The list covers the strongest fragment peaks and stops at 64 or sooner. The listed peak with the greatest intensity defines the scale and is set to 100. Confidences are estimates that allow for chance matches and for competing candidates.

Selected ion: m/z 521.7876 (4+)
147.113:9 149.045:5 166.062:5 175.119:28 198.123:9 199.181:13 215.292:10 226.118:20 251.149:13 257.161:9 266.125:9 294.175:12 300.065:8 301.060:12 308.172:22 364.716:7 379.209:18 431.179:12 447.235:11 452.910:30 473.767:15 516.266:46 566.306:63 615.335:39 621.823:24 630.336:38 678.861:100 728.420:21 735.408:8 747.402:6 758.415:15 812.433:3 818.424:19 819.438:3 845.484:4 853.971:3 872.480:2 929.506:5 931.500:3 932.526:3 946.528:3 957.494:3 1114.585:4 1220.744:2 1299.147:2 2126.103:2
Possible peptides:
  IHQHVLPQGQGMLSGIGRR, secure, 99%
Modifications: none; Formula: C89H150N32O24S; Calculated mass: 2083.1221 Da; Mass error: -0.4 ppm; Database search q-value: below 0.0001; Measured neutral mass: 2083.121 Da; Residues whose order the peaks leave open: I1-H2, G9-Q10, G11-R18
Labelled peaks: 175.119 [y1], 198.123 [int. PQ-CO], 226.118 [int. PQ], 251.149 [b2], 266.125 [int. HQ], 308.172 [b5^2+], 364.716 [b6^2+], 379.209 [b3], 452.910 [y13^3+], 473.767 [y9^2+], 516.266 [b4], 566.306 [y11^2+], 615.335 [b5], 621.823 [y12-NH3^2+], 630.336 [y12^2+], 678.861 [y13^2+], 728.420 [b6], 735.408 [y14^2+], 872.480 [y8-NH3], 929.506 [y9-NH3], 946.528 [y9], 1114.585 [y11-NH3]

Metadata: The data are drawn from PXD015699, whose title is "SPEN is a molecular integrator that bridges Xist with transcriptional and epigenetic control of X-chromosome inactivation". Organism(s): Mus musculus. Sample conditions: material: nuclear extract; extract: GFP-trap immunoprecipitate. enzyme=trypsin. Spectra were recorded on Q Exactive HF-X using HCD fragmentation.